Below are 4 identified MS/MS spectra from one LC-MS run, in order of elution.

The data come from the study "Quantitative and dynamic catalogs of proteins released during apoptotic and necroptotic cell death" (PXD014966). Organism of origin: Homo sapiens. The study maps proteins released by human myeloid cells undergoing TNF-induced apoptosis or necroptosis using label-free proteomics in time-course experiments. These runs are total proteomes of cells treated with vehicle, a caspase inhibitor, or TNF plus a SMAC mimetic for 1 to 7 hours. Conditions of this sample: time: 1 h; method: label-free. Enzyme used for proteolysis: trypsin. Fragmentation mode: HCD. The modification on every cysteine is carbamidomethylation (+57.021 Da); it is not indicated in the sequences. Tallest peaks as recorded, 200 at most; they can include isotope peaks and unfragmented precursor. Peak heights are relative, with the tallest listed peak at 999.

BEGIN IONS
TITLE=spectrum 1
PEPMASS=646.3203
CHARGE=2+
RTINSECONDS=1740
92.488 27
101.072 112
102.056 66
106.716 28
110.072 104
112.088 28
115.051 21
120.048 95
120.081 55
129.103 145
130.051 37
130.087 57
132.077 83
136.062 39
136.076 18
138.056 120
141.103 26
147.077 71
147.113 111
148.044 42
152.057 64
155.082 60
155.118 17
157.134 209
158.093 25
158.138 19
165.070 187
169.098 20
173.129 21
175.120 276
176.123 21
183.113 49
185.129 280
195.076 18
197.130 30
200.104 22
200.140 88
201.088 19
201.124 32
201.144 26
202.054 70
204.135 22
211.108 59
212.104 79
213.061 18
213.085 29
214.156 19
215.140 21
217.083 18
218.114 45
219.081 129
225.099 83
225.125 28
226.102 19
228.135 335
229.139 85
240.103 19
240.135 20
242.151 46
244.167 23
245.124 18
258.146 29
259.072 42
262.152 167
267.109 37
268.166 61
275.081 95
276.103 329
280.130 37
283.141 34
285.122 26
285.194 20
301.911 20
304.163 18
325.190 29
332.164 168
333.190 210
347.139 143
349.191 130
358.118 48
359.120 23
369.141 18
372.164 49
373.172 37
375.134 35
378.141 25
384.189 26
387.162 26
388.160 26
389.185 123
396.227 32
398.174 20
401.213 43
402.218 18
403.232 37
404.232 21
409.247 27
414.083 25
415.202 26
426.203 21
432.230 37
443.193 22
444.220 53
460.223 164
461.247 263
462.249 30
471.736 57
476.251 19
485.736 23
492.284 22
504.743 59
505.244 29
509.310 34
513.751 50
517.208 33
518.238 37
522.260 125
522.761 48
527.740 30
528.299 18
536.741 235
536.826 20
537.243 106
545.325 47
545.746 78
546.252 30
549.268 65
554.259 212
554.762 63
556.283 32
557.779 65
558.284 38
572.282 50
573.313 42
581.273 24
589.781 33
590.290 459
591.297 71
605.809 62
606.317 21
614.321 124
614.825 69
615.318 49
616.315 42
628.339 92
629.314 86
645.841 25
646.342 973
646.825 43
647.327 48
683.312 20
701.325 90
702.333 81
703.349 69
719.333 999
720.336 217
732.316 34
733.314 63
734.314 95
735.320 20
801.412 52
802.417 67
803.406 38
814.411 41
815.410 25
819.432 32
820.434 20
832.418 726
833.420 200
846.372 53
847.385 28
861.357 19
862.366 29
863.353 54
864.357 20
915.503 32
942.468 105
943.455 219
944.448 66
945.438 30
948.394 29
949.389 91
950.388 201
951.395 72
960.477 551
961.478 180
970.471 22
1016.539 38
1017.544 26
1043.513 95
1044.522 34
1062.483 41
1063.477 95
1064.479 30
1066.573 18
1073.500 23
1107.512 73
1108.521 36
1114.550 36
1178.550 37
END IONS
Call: LAM[Oxidation]QLEEQASR (99%)
Fragment annotation: imm Q 101.072; imm E 102.056; imm R-17 112.088; a2 157.134; y1-17 158.093; a2+i 158.138; y1 175.120; y1+i 176.123; b2 185.129; internal QA 200.104; internal QL-28 214.156; internal AM[Oxidation] 219.081; internal QL 242.151; y2-17 245.124; y2 262.152; b3-64 268.166; internal M[Oxidation]Q 276.103; b3 332.164; y3 333.190; internal AM[Oxidation]Q 347.139; internal M[Oxidation]QL 389.185; b4-64 396.227; a4 432.230; b4-17 443.193; y4-17 444.220; b4 460.223; y4 461.247; y4+i 462.249; y8-18(2+) 471.736; b5-64 509.310; y9-64(2+) 522.260; y9-64(2+)+i 522.761; y9-17(2+) 545.746; y9-17(2+)+i 546.252; y9(2+) 554.259; y9(2+)+i 554.762; b5-17 556.283; y10-64(2+) 557.779; y10-64(2+)+i 558.284; y5-18 572.282; b5 573.313; y10(2+) 589.781; y5 590.290; y5+i 591.297; precursor-64(2+) 614.321; precursor-64(2+)+i 614.825; y6-18 701.325; y6-18+i 702.333; y6 719.333; y6+i 720.336; y7-18 814.411; y7-18+i 815.410; y7 832.418; y7+i 833.420; y8-18 942.468; y8-17 943.455; y8 960.477; y8+i 961.478; y9-64 1043.513; y9-64+i 1044.522; y9 1107.512; y9+i 1108.521; y10-64 1114.550; y10 1178.550

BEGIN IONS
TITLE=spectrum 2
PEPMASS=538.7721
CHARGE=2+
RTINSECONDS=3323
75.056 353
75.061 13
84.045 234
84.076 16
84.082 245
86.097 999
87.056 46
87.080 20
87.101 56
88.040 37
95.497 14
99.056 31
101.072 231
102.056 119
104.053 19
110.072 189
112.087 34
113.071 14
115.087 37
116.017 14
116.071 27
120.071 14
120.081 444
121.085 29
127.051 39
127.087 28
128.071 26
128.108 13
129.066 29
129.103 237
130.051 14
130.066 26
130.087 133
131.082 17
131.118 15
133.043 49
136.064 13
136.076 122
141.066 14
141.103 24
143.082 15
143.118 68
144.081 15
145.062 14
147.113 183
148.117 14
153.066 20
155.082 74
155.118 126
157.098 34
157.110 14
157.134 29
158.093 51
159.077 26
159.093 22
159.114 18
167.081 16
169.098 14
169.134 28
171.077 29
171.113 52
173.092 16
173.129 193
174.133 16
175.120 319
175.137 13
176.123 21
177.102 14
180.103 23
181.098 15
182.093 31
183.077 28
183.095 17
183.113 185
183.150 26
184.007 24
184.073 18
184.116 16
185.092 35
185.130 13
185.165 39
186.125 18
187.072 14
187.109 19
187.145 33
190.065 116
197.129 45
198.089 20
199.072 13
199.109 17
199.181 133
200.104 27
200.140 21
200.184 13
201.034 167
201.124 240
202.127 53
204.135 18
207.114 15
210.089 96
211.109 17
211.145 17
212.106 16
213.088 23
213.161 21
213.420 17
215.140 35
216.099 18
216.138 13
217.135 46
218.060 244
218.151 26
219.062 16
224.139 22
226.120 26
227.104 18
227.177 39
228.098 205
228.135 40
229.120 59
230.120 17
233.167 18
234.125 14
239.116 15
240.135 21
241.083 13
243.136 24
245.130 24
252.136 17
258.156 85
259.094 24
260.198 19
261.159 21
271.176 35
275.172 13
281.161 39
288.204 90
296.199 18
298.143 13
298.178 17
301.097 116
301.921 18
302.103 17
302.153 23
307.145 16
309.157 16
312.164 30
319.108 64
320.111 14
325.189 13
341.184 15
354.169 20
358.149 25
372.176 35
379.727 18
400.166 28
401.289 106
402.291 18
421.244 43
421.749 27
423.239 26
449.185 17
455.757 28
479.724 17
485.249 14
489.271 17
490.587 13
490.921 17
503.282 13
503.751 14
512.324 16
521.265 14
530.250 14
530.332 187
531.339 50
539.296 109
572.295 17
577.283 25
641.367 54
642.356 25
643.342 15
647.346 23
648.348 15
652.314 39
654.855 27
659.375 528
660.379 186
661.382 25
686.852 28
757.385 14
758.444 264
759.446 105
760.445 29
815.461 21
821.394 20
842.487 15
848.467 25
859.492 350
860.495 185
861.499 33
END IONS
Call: GCTVEELLR (99%)
Fragment annotation: imm E-18 84.045; imm L/I 86.097; imm L/I+i 87.101; imm E 102.056; imm R-17 112.087; imm C(cam) 133.043; y1-18 157.110; y1-17 158.093; y1 175.120; y1+i 176.123; a2 190.065; b2 218.060; b2+i 219.062; y2-17 271.176; y2 288.204; b3-18 301.097; b3-18+i 302.103; b3 319.108; b3+i 320.111; internal EEL-18 354.169; internal EEL 372.176; y6(2+) 379.727; b4-18 400.166; y3 401.289; y3+i 402.291; y7-18(2+) 421.244; y7-18(2+)+i 421.749; y4-18 512.324; y4 530.332; y4+i 531.339; y5-18 641.367; y5 659.375; y5+i 660.379; y5+2i 661.382; y6 758.444; y6+i 759.446; y6+2i 760.445; y7 859.492; y7+i 860.495; y7+2i 861.499

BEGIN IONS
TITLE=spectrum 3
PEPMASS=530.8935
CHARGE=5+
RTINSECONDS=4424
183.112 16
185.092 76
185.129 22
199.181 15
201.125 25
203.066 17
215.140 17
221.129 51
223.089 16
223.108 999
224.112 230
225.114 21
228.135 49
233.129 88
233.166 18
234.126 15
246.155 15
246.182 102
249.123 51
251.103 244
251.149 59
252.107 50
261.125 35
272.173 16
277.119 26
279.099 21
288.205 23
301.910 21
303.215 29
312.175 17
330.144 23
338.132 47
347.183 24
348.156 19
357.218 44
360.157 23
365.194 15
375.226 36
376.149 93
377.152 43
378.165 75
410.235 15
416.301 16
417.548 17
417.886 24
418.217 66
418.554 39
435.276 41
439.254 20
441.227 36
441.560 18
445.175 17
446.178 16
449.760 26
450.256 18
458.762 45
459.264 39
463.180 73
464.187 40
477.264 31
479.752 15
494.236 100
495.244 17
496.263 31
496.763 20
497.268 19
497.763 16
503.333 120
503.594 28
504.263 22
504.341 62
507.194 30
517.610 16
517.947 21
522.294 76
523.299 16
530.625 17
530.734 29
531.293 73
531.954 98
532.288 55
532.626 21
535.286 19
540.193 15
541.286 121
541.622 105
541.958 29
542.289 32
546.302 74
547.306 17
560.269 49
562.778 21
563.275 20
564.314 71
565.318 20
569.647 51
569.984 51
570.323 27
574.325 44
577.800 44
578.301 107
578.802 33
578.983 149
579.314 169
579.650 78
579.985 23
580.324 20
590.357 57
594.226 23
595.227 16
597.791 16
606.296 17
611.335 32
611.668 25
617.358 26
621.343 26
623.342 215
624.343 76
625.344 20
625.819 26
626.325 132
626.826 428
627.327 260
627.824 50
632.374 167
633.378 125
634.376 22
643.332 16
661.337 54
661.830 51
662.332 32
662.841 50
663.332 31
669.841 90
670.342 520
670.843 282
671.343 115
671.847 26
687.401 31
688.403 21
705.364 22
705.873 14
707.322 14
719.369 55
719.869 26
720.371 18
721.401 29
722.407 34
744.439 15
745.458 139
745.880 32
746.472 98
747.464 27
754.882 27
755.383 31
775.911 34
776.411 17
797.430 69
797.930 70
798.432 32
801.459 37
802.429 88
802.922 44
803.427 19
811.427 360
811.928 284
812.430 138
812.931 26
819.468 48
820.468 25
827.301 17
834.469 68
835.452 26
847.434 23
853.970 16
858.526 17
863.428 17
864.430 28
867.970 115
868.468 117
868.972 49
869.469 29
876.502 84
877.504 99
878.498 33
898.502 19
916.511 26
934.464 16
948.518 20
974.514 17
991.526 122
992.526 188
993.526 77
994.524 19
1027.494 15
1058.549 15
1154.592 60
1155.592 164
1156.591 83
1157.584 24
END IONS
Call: ALLHEGPESPHRPSLIPPVTFEVK (99%)
Fragment annotation: b2 185.129; y2 246.182; y5(2+) 312.175; y3-18 357.218; internal TFE-18 360.157; y3 375.226; internal TFE 378.165; y7(2+) 410.235; b4 435.276; y8-18(2+) 449.760; y8(2+) 458.762; y8(2+)+i 459.264; b14(3+) 503.594; y4 522.294; y4+i 523.299; b15(3+) 541.286; b15(3+)+i 541.622; b15(3+)+2i 541.958; b15(3+)+3i 542.289; b5-18 546.302; b5-18+i 547.306; b5 564.314; b5+i 565.318; b16(3+) 578.983; b16(3+)+i 579.314; b16(3+)+2i 579.650; b16(3+)+3i 579.985; b17(3+) 611.335; b17(3+)+i 611.668; b6 621.343; y5 623.342; y5+i 624.343; y5+2i 625.344; internal PPVTFE 671.343; y6 722.407; b14-18(2+) 745.880; b14(2+) 754.882; b14(2+)+i 755.383; y7-18 801.459; b22(3+) 802.429; b15(2+) 811.427; b15(2+)+i 811.928; b15(2+)+2i 812.430; b15(2+)+3i 812.931; y7 819.468; y7+i 820.468; b23(3+) 835.452; b8 847.434; b16(2+) 867.970; b16(2+)+i 868.468; b16(2+)+2i 868.972; b16(2+)+3i 869.469; y8-18 898.502; y8 916.511; b9 934.464
Likely interfering peptide: SYSPYDMLESIRK [z=3] - b2 251.103; y2 303.215; y3 416.301; y4 503.333; y5 632.374; y6 745.458; y7 876.502; y8 991.526; y9 1154.592

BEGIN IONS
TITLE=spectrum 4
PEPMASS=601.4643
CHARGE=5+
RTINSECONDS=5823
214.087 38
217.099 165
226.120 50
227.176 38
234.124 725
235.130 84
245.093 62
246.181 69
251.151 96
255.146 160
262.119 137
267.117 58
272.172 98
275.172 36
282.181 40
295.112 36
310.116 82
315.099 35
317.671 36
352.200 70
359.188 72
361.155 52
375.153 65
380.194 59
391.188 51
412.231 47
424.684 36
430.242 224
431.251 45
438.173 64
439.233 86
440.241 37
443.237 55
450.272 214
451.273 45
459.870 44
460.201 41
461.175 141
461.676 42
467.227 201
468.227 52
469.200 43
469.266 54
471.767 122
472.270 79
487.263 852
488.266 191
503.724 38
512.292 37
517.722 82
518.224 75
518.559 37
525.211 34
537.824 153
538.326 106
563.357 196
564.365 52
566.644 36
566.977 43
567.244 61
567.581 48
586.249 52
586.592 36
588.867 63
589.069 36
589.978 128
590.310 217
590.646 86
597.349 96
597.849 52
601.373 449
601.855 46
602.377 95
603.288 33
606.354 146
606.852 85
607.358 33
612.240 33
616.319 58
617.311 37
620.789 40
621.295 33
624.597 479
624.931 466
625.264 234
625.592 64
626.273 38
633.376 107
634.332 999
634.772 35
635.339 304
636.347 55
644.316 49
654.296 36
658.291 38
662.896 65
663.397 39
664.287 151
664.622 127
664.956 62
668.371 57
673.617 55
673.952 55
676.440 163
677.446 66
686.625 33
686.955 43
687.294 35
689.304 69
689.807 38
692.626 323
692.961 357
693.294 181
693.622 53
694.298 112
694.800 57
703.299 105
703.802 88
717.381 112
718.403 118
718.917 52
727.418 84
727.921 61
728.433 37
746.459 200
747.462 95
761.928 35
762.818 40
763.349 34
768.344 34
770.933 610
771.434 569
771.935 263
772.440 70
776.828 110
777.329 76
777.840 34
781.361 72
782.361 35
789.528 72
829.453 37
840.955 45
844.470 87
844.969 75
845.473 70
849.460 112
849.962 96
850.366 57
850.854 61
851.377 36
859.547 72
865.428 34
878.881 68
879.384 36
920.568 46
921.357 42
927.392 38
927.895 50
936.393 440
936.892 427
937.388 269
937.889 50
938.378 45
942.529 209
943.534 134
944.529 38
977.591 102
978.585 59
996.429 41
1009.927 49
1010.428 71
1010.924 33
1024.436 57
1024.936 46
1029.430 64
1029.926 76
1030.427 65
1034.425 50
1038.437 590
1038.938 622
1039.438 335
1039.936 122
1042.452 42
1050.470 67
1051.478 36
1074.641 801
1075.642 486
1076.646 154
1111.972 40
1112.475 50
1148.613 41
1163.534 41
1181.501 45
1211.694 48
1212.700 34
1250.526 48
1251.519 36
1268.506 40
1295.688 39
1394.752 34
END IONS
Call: DGHQSSHGDIFSHFFGDFGFM[Oxidation]FGGTPR (99%)
Fragment annotation: y2-17 255.146; internal FGG 262.119; internal FM[Oxidation]-28 267.117; y2 272.172; internal FM[Oxidation] 295.112; b3 310.116; y6(2+) 317.671; y7-64(2+) 359.188; b7(2+) 375.153; y7(2+) 391.188; y4-18 412.231; y4 430.242; b4 438.173; b9(2+) 461.175; b9(2+)+i 461.676; b13(3+) 469.200; y5 487.263; y5+i 488.266; b10(2+) 517.722; b10(2+)+i 518.224; b5 525.211; b15(3+) 567.244; b15(3+)+i 567.581; b16(3+) 586.249; b6 612.240; y6-18 616.319; y6-17 617.311; b17(3+) 624.597; b17(3+)+i 624.931; b17(3+)+2i 625.264; y6 634.332; b12(2+) 634.772; y6+i 635.339; y6+2i 636.347; b18(3+) 673.617; b18(3+)+i 673.952; b19(3+) 692.626; b19(3+)+i 692.961; b19(3+)+2i 693.294; b19(3+)+3i 693.622; b13(2+) 703.299; b13(2+)+i 703.802; y7-18 763.349; b14(2+) 776.828; b14(2+)+i 777.329; y7 781.361; y7+i 782.361; b15(2+) 850.366; b16(2+) 878.881; b16(2+)+i 879.384; b9 921.357; b17-18(2+) 927.392; b17-18(2+)+i 927.895; b17(2+) 936.393; b17(2+)+i 936.892; b17(2+)+2i 937.388; b17(2+)+3i 937.889; b18(2+) 1009.927; b18(2+)+i 1010.428; b18(2+)+2i 1010.924; b19-18(2+) 1029.430; b19-18(2+)+i 1029.926; b19-18(2+)+2i 1030.427; b10 1034.425; b19(2+) 1038.437; b19(2+)+i 1038.938; b19(2+)+2i 1039.438; b19(2+)+3i 1039.936; b20(2+) 1111.972; b20(2+)+i 1112.475; b11 1181.501; b12-18 1250.526; b12-18+i 1251.519